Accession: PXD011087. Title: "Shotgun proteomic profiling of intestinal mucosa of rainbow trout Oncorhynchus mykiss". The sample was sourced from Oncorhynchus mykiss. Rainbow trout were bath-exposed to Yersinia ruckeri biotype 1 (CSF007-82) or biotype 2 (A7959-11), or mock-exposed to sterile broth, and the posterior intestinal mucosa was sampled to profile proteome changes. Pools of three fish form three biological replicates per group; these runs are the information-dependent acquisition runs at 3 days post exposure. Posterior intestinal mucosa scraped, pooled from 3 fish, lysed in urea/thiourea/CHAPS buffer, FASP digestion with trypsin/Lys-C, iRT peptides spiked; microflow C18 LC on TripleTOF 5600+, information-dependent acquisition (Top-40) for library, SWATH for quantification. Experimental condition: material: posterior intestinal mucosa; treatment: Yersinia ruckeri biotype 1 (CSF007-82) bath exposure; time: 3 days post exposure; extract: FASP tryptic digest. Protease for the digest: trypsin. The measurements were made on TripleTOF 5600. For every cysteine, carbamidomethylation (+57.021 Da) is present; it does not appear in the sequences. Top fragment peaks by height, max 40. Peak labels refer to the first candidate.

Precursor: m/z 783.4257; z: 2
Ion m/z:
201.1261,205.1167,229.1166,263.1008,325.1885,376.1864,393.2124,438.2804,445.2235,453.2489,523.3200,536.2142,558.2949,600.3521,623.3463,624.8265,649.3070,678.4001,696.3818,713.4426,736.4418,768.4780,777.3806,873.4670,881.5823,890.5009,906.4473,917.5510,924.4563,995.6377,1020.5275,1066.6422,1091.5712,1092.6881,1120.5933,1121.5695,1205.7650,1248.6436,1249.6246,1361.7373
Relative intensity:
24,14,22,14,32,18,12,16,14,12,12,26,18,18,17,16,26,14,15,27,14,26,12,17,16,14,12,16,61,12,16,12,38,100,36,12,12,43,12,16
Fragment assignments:
mz,ion
205.1167,y2 +VS
917.5510,y8
229.1166,b2 +DL
376.1864,b3 +F
536.2142,b4 +C
649.3070,b5 +I
924.4563,b7 +KF
1120.5933,b9 +PV
1248.6436,b10 +Q
624.8265,b10^2+
1361.7373,b11 +I
906.4473,b7-H2O
201.1261,a2
325.1885,int. PVQ
Proposed peptides:
#1 DLFCIKFPVQIVS: 99%
Chemical formula: C74H116N16O19S | Theoretical neutral mass: 1564.8323 Da | Precursor error: +2.9 ppm | Share of listed intensity explained: 42% | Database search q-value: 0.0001 | Source protein: NPC intracellular cholesterol transporter 2 (NPC2, C1BGA1) | Protein positions: 138-150 | Organism: Oncorhynchus mykiss | Residues the ladder does not order: D1-L2, K6-F7, P8-V9, V12-S13